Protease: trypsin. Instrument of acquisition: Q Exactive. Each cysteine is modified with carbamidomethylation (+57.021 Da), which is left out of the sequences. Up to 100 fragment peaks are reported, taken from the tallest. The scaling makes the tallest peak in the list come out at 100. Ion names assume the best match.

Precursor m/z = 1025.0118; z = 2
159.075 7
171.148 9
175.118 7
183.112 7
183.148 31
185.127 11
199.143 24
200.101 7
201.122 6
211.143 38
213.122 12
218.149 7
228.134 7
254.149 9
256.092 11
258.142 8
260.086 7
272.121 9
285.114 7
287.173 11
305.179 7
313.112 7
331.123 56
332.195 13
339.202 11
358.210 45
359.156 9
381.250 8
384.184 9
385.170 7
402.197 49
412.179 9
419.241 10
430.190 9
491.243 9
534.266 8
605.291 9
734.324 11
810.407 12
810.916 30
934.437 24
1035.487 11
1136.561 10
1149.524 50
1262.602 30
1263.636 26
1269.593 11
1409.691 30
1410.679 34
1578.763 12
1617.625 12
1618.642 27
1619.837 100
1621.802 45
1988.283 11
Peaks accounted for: 218.149 is y2 | 305.179 is y3 | 491.243 is y5 | 605.291 is y6 | 734.324 is y7 | 934.437 is y9 | 1035.487 is y10 | 1149.524 is y11 | 1262.602 is y12 | 1409.691 is y13 | 1619.837 is y15 | 810.407 is y15²⁺ | 159.075 is b2 | 331.123 is b4 | 430.190 is b5 | 201.122 is y2-NH3 | 287.173 is y3-H2O | 402.197 is y4-H2O | 256.092 is b3-H2O | 313.112 is b4-H2O | 412.179 is b5-H2O | 183.148 is int(PL-CO) | 211.143 is int(PL) | 228.134 is int(IN) | 254.149 is int(GVP) | 260.086 is int(SDG) | 272.121 is int(DGV) | 358.210 is int(PLF) | 359.156 is int(SDGV)
Hits:
* ASDGVPLFINTSLENADSAK: confident, 99%
Modified residues: none | Formula: C88H141N23O33 | Share of listed intensity explained: 62% | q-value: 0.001 | Residues the ladder does not order: A1-S2, D3-G4, P6-L7, S12-L13, A16-D17, A19-K20